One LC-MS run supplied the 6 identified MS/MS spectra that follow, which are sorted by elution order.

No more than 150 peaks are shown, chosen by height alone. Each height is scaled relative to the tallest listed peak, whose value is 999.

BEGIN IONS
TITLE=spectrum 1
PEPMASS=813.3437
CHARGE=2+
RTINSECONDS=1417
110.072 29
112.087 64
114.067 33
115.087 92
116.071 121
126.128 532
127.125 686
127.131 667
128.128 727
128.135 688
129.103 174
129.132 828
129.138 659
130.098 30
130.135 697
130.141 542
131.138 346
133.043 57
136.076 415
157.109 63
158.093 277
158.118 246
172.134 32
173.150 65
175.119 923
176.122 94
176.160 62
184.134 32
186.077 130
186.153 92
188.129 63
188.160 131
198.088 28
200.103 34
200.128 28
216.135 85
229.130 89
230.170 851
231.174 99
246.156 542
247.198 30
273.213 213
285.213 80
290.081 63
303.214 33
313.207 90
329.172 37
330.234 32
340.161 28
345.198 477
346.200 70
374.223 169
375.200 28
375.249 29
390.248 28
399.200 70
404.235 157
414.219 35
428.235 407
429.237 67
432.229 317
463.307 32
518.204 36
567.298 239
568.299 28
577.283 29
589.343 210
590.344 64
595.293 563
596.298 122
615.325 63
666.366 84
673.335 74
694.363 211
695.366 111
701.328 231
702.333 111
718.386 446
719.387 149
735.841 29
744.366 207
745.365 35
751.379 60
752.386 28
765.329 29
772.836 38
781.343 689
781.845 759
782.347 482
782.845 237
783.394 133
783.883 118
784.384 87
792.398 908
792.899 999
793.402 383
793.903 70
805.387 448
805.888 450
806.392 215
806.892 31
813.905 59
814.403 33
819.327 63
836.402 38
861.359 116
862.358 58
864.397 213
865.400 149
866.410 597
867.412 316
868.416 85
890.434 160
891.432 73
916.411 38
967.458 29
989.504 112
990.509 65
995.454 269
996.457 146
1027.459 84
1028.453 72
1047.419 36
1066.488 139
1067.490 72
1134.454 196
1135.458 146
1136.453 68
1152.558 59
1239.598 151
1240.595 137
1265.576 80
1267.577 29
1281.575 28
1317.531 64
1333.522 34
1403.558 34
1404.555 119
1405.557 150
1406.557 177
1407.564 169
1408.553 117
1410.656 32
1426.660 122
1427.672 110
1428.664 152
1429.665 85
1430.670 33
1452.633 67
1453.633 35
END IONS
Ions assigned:
175.119  y1+ +R
246.156  y2+ +A
375.200  y3+ +E
861.359  y6+ +YYC[+57.0215]
1047.419  y8+ +GE
1134.454  y9+ +S
765.329  b5+
157.109  y1-H2O+
158.093  y1-NH3+
229.130  y2-NH3+
518.204  y4-NH3+
428.235  b2-CH4SO+
701.328  b5-CH4SO+
864.397  b6-CH4SO+
1027.459  b7-CH4SO+
781.343  parent-CH4SO++
112.087  immonium R-NH3
133.043  immonium C(cam)
136.076  immonium Y
230.170  cleaved tag
126.128  reporter ion
127.125  reporter ion
127.131  reporter ion
128.128  reporter ion
128.135  reporter ion
129.132  reporter ion
129.138  reporter ion
130.135  reporter ion
130.141  reporter ion
131.138  reporter ion
176.122  y1+ isotope
231.174  cleaved tag isotope
429.237  b2-CH4SO+ isotope
702.333  b5-CH4SO+ isotope
781.845  parent-CH4SO++ isotope
782.347  parent-CH4SO++ 2nd isotope
782.845  parent-CH4SO++ 3rd isotope
862.358  y6+ isotope
865.400  b6-CH4SO+ isotope
1135.458  y9+ isotope
1136.453  y9+ 2nd isotope
Peptide: [+229.1629]-M[+15.9949]DSGEYYC[+57.0215]EAR (99%)
PTMs: a TMT 6/10/11-plex tag on the N-terminus, oxidation on M1 and carbamidomethylation on C8
Elemental formula: C64[13C]4H101N16[15N]O25S2
Mass error: +1.7 ppm
Backbone bonds with an ion: 6 of 10
Residues whose order the peaks leave open: M1-D2, G4-E5, Y6-C8

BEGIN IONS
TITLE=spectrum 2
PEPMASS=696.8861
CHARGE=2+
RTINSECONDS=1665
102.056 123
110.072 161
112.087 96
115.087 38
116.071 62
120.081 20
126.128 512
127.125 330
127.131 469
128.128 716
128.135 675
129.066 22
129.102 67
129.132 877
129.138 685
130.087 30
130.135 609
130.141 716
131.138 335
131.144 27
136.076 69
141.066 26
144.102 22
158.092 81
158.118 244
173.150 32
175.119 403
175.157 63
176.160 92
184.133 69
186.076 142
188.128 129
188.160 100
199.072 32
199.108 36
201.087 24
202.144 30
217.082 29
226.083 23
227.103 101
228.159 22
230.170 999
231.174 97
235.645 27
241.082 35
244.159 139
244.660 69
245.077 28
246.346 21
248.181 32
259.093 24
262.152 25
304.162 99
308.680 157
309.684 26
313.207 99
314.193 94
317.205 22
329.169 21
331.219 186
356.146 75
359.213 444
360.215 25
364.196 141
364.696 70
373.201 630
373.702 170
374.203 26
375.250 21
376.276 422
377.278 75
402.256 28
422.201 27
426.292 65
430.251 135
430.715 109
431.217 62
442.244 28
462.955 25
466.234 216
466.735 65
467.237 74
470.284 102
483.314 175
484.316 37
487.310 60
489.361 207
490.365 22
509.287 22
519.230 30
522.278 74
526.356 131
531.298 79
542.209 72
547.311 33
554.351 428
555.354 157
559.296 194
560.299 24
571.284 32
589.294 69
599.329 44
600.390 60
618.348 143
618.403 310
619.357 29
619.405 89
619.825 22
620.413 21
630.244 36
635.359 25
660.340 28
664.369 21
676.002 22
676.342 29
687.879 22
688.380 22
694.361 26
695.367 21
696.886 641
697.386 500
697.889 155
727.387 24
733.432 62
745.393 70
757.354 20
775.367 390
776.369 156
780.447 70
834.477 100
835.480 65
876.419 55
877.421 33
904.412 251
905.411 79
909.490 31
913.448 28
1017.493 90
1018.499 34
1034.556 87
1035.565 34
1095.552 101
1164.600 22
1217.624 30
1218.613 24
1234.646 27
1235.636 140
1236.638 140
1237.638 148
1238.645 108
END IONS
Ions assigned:
376.276  y1+ +K[+229.1629]
489.361  y2+ +I
618.403  y3+ +E
733.432  y4+ +D
834.477  y5+ +T
1034.556  y7+ +AE
359.213  b1+ +[+229.1629]-E
430.251  b2+ +A
559.296  b3+ +E
660.340  b4+ +T
775.367  b5+ +D
904.412  b6+ +E
1017.493  b7+ +I
600.390  y3-H2O+
757.354  b5-H2O+
331.219  a1+
402.256  a2+
531.298  a3+
876.419  a6+
687.879  parent-H2O++
696.886  parent++
102.056  immonium E
230.170  cleaved tag
126.128  reporter ion
127.125  reporter ion
127.131  reporter ion
128.128  reporter ion
128.135  reporter ion
129.132  reporter ion
129.138  reporter ion
130.135  reporter ion
130.141  reporter ion
131.138  reporter ion
131.144  reporter ion
231.174  cleaved tag isotope
360.215  b1+ isotope
377.278  y1+ isotope
490.365  y2+ isotope
560.299  b3+ isotope
619.405  y3+ isotope
620.413  y3+ 2nd isotope
688.380  parent-H2O++ isotope
697.386  parent++ isotope
697.889  parent++ 2nd isotope
776.369  b5+ isotope
835.480  y5+ isotope
877.421  a6+ isotope
905.411  b6+ isotope
1018.499  b7+ isotope
1035.565  y7+ isotope
Peptide: [+229.1629]-EAETDEIK[+229.1629] (99%)
PTMs: a TMT 6/10/11-plex tag on the N-terminus and a TMT 6/10/11-plex tag on K8
Elemental formula: C54[13C]8H103N11[15N]2O22
Mass error: +1.9 ppm
Backbone bonds with an ion: 7 of 7
Residues whose order the peaks leave open: none

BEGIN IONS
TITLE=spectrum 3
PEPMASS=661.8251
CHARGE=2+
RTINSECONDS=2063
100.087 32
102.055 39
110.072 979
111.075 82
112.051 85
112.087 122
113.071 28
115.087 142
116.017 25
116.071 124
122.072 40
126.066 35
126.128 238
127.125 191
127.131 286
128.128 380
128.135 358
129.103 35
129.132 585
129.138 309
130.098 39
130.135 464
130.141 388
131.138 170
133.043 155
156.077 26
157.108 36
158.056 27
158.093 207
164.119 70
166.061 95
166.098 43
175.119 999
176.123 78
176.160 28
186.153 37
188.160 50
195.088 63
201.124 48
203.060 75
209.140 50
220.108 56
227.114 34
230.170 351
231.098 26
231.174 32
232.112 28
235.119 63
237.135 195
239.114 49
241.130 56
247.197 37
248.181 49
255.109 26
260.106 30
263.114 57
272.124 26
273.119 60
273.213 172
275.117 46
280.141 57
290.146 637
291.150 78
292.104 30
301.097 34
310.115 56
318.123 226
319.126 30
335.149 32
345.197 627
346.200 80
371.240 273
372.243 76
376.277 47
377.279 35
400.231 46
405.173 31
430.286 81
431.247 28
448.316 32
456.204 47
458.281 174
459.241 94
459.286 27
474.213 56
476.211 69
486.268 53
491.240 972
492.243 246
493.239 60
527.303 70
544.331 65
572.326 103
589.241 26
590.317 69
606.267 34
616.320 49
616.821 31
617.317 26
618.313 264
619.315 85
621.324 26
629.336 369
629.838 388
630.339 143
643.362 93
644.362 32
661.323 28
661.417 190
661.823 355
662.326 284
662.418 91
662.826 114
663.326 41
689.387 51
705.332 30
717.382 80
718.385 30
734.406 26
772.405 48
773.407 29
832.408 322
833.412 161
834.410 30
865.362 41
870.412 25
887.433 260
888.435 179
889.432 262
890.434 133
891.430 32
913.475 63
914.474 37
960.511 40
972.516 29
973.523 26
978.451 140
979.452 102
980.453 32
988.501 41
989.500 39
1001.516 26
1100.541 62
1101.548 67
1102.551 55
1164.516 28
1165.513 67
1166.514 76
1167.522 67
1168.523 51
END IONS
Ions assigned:
175.119  y1+ +R
335.149  y2+ +C[+57.0215]
491.240  y4+ +GV
606.267  y5+ +D
705.332  y6+ +V
865.362  y7+ +C[+57.0215]
978.451  y8+ +I
345.197  b1+ +[+229.1629]-D
458.281  b2+ +I
618.313  b3+ +C[+57.0215]
717.382  b4+ +V
832.408  b5+ +D
889.432  b6+ +G
988.501  b7+ +V
157.108  y1-H2O+
158.093  y1-NH3+
318.123  y2-NH3+
474.213  y4-NH3+
589.241  y5-NH3+
430.286  a2+
590.317  a3+
689.387  a4+
661.823  parent++
272.124  int(VDG)
112.087  immonium R-NH3
133.043  immonium C(cam)
230.170  cleaved tag
126.128  reporter ion
127.125  reporter ion
127.131  reporter ion
128.128  reporter ion
128.135  reporter ion
129.132  reporter ion
129.138  reporter ion
130.135  reporter ion
130.141  reporter ion
131.138  reporter ion
176.123  y1+ isotope
231.174  cleaved tag isotope
319.126  y2-NH3+ isotope
346.200  b1+ isotope
459.286  b2+ isotope
492.243  y4+ isotope
619.315  b3+ isotope
662.326  parent++ isotope
662.826  parent++ 2nd isotope
663.326  parent++ 3rd isotope
718.385  b4+ isotope
833.412  b5+ isotope
834.410  b5+ 2nd isotope
890.434  b6+ isotope
891.430  b6+ 2nd isotope
979.452  y8+ isotope
980.453  y8+ 2nd isotope
989.500  b7+ isotope
Peptide: [+229.1629]-DIC[+57.0215]VDGVC[+57.0215]R (99%)
PTMs: a TMT 6/10/11-plex tag on the N-terminus, carbamidomethylation on C3 and carbamidomethylation on C8
Elemental formula: C50[13C]4H92N15[15N]O18S2
Mass error: +2.6 ppm
Backbone bonds with an ion: 8 of 8
Residues whose order the peaks leave open: none

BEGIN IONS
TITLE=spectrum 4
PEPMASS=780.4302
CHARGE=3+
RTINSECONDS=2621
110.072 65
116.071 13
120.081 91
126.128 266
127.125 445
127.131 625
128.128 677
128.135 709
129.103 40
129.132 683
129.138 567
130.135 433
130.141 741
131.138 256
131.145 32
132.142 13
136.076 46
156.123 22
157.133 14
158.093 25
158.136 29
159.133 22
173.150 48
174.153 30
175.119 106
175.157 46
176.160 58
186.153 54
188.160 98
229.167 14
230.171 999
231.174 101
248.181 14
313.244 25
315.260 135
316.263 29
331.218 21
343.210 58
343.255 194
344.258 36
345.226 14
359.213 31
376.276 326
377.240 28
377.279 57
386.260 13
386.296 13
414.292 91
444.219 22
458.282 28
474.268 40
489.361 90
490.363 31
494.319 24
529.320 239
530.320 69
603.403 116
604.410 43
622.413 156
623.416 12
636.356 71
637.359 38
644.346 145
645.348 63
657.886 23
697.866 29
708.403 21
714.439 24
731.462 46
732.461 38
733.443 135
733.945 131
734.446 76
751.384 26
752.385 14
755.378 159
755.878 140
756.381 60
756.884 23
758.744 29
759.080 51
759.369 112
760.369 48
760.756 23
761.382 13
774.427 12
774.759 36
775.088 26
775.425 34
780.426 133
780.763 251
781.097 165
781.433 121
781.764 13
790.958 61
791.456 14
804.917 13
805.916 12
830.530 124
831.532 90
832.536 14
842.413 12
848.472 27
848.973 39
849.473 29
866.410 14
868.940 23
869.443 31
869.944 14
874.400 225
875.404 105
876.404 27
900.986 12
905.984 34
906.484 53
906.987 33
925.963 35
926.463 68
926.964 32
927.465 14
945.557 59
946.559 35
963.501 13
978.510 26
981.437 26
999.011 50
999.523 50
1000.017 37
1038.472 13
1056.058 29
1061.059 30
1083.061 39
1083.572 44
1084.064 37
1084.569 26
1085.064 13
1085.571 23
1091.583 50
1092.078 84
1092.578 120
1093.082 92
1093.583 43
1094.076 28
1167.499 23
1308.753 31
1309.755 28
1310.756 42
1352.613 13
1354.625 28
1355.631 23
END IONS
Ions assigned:
376.276  y1+ +K[+229.1629]
489.361  y2+ +L
603.403  y3+ +N
731.462  y4+ +Q
830.530  y5+ +V
945.557  y6+ +D
733.443  y8++ +YK[+229.1629]
790.958  y9++ +D
848.472  y10++ +D
905.984  y11++ +D
963.501  y12++ +D
999.011  y13++ +A
343.255  b1+ +[+229.1629]-L
414.292  b2+ +A
529.320  b3+ +D
644.346  b4+ +D
759.369  b5+ +D
874.400  b6+ +D
697.866  b8++ +YK[+229.1629]
755.378  b9++ +D
804.917  b10++ +V
868.940  b11++ +Q
925.963  b12++ +N
714.439  y4-NH3+
315.260  a1+
386.296  a2+
774.427  parent-H2O+++
774.759  parent-NH3+++
780.426  parent+++
636.356  int(DYK[+229.1629])
751.384  int(DDYK[+229.1629])
136.076  immonium Y
230.171  cleaved tag
126.128  reporter ion
127.125  reporter ion
127.131  reporter ion
128.128  reporter ion
128.135  reporter ion
129.132  reporter ion
129.138  reporter ion
130.135  reporter ion
130.141  reporter ion
131.138  reporter ion
131.145  reporter ion
132.142  reporter ion isotope
231.174  cleaved tag isotope
316.263  a1+ isotope
344.258  b1+ isotope
377.279  y1+ isotope
490.363  y2+ isotope
530.320  b3+ isotope
604.410  y3+ isotope
637.359  int(DYK[+229.1629]) isotope
645.348  b4+ isotope
732.461  y4+ isotope
733.945  y8++ isotope
734.446  y8++ 2nd isotope
752.385  int(DDYK[+229.1629]) isotope
755.878  b9++ isotope
756.381  b9++ 2nd isotope
756.884  b9++ 3rd isotope
760.369  b5+ isotope
775.088  parent-NH3+++ isotope
775.425  parent-NH3+++ 2nd isotope
780.763  parent+++ isotope
781.097  parent+++ 2nd isotope
781.433  parent+++ 3rd isotope
791.456  y9++ isotope
831.532  y5+ isotope
832.536  y5+ 2nd isotope
848.973  y10++ isotope
849.473  y10++ 2nd isotope
869.443  b11++ isotope
869.944  b11++ 2nd isotope
875.404  b6+ isotope
876.404  b6+ 2nd isotope
906.484  y11++ isotope
906.987  y11++ 2nd isotope
926.463  b12++ isotope
926.964  b12++ 2nd isotope
927.465  b12++ 3rd isotope
946.559  y6+ isotope
Peptide: [+229.1629]-LADDDDYK[+229.1629]DVQNLK[+229.1629] (99%)
PTMs: a TMT 6/10/11-plex tag on the N-terminus, a TMT 6/10/11-plex tag on K8 and a TMT 6/10/11-plex tag on K14
Elemental formula: C94[13C]12H170N21[15N]3O34
Mass error: +2.7 ppm
Backbone bonds with an ion: 12 of 13
Residues whose order the peaks leave open: Y7-K8

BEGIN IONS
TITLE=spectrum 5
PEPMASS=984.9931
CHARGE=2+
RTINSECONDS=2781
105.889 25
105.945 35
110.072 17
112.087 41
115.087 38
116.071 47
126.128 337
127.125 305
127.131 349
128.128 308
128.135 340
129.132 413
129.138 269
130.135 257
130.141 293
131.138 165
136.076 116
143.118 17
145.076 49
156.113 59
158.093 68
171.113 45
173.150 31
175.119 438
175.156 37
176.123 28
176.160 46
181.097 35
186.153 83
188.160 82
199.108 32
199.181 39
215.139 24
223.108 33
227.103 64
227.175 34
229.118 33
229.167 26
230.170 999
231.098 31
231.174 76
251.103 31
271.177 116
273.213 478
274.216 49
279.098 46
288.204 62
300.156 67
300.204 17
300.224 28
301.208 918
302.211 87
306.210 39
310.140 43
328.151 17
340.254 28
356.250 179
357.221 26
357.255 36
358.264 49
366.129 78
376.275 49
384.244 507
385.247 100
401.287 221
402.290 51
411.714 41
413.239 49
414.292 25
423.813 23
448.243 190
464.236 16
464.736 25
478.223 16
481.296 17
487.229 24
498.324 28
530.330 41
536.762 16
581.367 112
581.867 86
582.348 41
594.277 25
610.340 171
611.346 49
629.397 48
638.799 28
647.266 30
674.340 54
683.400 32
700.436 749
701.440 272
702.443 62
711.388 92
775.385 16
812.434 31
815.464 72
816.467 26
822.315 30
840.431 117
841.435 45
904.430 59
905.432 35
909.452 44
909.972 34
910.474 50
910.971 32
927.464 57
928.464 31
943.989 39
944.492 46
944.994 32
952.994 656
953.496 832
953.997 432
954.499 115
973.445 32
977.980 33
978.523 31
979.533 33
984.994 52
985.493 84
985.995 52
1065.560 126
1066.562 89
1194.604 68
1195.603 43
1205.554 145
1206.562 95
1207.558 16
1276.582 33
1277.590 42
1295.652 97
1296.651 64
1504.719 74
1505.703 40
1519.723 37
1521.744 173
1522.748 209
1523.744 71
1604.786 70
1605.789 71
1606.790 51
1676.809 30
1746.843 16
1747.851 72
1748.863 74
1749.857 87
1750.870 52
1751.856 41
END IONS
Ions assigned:
175.119  y1+ +R
288.204  y2+ +I
401.287  y3+ +I
530.330  y4+ +E
629.397  y5+ +V
700.436  y6+ +A
815.464  y7+ +D
978.523  y8+ +Y
1065.560  y9+ +S
1194.604  y10+ +E
1295.652  y11+ +T
1521.744  y13+ +PE
301.208  b1+ +[+229.1629]-A
448.243  b2+ +M[+15.9949]
674.340  b4+ +PE
775.385  b5+ +T
904.430  b6+ +E
158.093  y1-NH3+
271.177  y2-NH3+
1504.719  y13-NH3+
1604.786  y14-CH4SO+
384.244  b2-CH4SO+
481.296  b3-CH4SO+
610.340  b4-CH4SO+
711.388  b5-CH4SO+
840.431  b6-CH4SO+
927.464  b7-CH4SO+
973.445  b7-H2O+
1205.554  b9-CH4SO+
273.213  a1+
952.994  parent-CH4SO++
984.994  parent++
143.118  int(AV-CO)
171.113  int(AV)
199.108  int(PE-CO)
199.181  int(II-CO)
223.108  int(SY-CO)
227.103  int(PE)
227.175  int(II)
229.118  int(VE)
231.098  int(ET)
251.103  int(SY)
279.098  int(YD)
300.156  int(AVE)
310.140  int(PET-H2O)
328.151  int(PET)
366.129  int(SYD)
413.239  int(AVEI)
112.087  immonium R-NH3
136.076  immonium Y
230.170  cleaved tag
126.128  reporter ion
127.125  reporter ion
127.131  reporter ion
128.128  reporter ion
128.135  reporter ion
129.132  reporter ion
129.138  reporter ion
130.135  reporter ion
130.141  reporter ion
131.138  reporter ion
176.123  y1+ isotope
231.174  cleaved tag isotope
274.216  a1+ isotope
302.211  b1+ isotope
385.247  b2-CH4SO+ isotope
402.290  y3+ isotope
611.346  b4-CH4SO+ isotope
701.440  y6+ isotope
702.443  y6+ 2nd isotope
816.467  y7+ isotope
841.435  b6-CH4SO+ isotope
905.432  b6+ isotope
928.464  b7-CH4SO+ isotope
953.496  parent-CH4SO++ isotope
953.997  parent-CH4SO++ 2nd isotope
954.499  parent-CH4SO++ 3rd isotope
979.533  y8+ isotope
985.493  parent++ isotope
985.995  parent++ 2nd isotope
1066.562  y9+ isotope
1195.603  y10+ isotope
1206.562  b9-CH4SO+ isotope
1207.558  b9-CH4SO+ 2nd isotope
1296.651  y11+ isotope
1522.748  y13+ isotope
1523.744  y13+ 2nd isotope
1605.789  y14-CH4SO+ isotope
1606.790  y14-CH4SO+ 2nd isotope
Peptide: [+229.1629]-AM[+15.9949]PETESYDAVEIIR (99%)
PTMs: a TMT 6/10/11-plex tag on the N-terminus and oxidation on M2
Elemental formula: C82[13C]4H138N19[15N]O30S
Mass error: +0.2 ppm
Backbone bonds with an ion: 13 of 14
Residues whose order the peaks leave open: P3-E4

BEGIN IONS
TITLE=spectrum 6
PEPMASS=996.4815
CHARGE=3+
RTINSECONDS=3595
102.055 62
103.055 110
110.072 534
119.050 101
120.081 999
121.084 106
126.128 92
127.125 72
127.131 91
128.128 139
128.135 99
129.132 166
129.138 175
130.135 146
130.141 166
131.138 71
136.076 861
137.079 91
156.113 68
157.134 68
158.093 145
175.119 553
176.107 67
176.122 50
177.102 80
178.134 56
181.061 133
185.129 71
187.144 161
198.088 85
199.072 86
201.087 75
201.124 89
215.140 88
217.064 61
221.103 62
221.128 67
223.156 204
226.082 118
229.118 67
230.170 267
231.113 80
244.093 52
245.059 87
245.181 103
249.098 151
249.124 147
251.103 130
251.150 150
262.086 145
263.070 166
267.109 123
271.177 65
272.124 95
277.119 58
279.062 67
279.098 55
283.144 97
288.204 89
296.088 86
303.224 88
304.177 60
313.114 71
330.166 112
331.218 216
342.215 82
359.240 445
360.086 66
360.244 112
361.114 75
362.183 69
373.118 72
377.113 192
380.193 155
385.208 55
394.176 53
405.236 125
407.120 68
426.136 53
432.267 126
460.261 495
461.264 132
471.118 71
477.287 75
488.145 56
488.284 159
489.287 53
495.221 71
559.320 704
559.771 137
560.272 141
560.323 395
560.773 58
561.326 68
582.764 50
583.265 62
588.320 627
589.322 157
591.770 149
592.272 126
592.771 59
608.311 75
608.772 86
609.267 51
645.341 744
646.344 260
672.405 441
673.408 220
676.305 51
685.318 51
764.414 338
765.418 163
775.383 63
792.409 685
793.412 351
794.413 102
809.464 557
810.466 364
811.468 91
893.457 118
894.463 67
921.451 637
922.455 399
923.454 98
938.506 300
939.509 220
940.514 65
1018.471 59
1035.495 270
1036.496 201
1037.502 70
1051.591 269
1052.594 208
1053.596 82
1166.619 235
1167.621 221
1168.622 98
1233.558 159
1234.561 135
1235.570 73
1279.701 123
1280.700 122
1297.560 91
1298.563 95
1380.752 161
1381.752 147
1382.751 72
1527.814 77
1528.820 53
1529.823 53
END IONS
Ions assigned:
175.119  y1+ +R
288.204  y2+ +L
359.240  y3+ +A
488.284  y4+ +E
559.320  y5+ +A
672.405  y6+ +I
809.464  y7+ +H
405.236  y7++
938.506  y8+ +E
1051.591  y9+ +L
1166.619  y10+ +D
1279.701  y11+ +L
1380.752  y12+ +T
1527.814  y13+ +F
764.414  y13++
331.218  b1+ +[+229.1629]-T
460.261  b2+ +E
588.320  b3+ +Q
645.341  b4+ +G
792.409  b5+ +F
921.451  b6+ +E
1035.495  b7+ +N
1297.560  b9+ +M[+15.9949]D
158.093  y1-NH3+
271.177  y2-NH3+
342.215  y3-NH3+
775.383  b5-NH3+
1018.471  b7-NH3+
1233.558  b9-CH4SO+
303.224  a1+
432.267  a2+
893.457  a6+
157.134  int(IA-CO)
185.129  int(IA)
187.144  int(TL-CO)
201.087  int(AE)
201.124  int(LD-CO)
215.140  int(TL)
221.128  int(FT-CO)
223.156  int(HI-CO)
226.082  int(EN-H2O)
229.118  int(LD)
231.113  int(FT-H2O)
244.093  int(EN)
249.098  int(EH-H2O)
249.124  int(FT)
251.103  int(DY-CO)
251.150  int(HI)
262.086  int(NM[+15.9949])
263.070  int(M[+15.9949]D)
267.109  int(EH)
272.124  int(AEA)
277.119  int(FE)
279.098  int(DY)
330.166  int(TLD)
362.183  int(LEH-H2O)
377.113  int(NM[+15.9949]D)
380.193  int(LEH)
385.208  int(IAEA)
426.136  int(M[+15.9949]DY)
495.221  int(DLEH)
102.055  immonium E
110.072  immonium H
120.081  immonium F
136.076  immonium Y
230.170  cleaved tag
126.128  reporter ion
127.125  reporter ion
127.131  reporter ion
128.128  reporter ion
128.135  reporter ion
129.132  reporter ion
129.138  reporter ion
130.135  reporter ion
130.141  reporter ion
131.138  reporter ion
121.084  immonium F isotope
137.079  immonium Y isotope
176.122  y1+ isotope
360.244  y3+ isotope
461.264  b2+ isotope
489.287  y4+ isotope
560.323  y5+ isotope
561.326  y5+ 2nd isotope
589.322  b3+ isotope
646.344  b4+ isotope
673.408  y6+ isotope
793.412  b5+ isotope
794.413  b5+ 2nd isotope
810.466  y7+ isotope
811.468  y7+ 2nd isotope
894.463  a6+ isotope
922.455  b6+ isotope
923.454  b6+ 2nd isotope
939.509  y8+ isotope
940.514  y8+ 2nd isotope
1036.496  b7+ isotope
1037.502  b7+ 2nd isotope
1052.594  y9+ isotope
1053.596  y9+ 2nd isotope
1167.621  y10+ isotope
1168.622  y10+ 2nd isotope
1234.561  b9-CH4SO+ isotope
1235.570  b9-CH4SO+ 2nd isotope
1280.700  y11+ isotope
1298.563  b9+ isotope
1381.752  y12+ isotope
1382.751  y12+ 2nd isotope
1528.820  y13+ isotope
1529.823  y13+ 2nd isotope
Peptide: [+229.1629]-TEQGFENM[+15.9949]DYFTLDLEHIAEALR (99%)
PTMs: a TMT 6/10/11-plex tag on the N-terminus and oxidation on M8
Elemental formula: C129[13C]4H200N31[15N]O44S
Mass error: +0.2 ppm
Backbone bonds with an ion: 21 of 22
Residues whose order the peaks leave open: M8-D9

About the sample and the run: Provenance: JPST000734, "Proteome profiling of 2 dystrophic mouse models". Origin (species): Mus musculus. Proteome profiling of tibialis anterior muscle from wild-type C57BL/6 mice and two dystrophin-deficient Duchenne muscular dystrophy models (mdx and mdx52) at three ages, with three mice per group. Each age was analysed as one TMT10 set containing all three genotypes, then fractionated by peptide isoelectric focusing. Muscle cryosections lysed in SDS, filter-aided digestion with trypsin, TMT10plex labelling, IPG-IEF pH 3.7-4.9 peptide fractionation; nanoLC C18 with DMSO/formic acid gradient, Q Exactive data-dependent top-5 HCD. Sample details: strain: C57BL/6 background; material: tibialis anterior muscle; health: mixed: healthy and Duchenne muscular dystrophy models; multiplexed genotypes: wild type, mdx, mdx52 (3 mice each); fraction: IEF fraction 18. Enzyme used for proteolysis: trypsin. MS instrument: Q Exactive | fragmentation: HCD.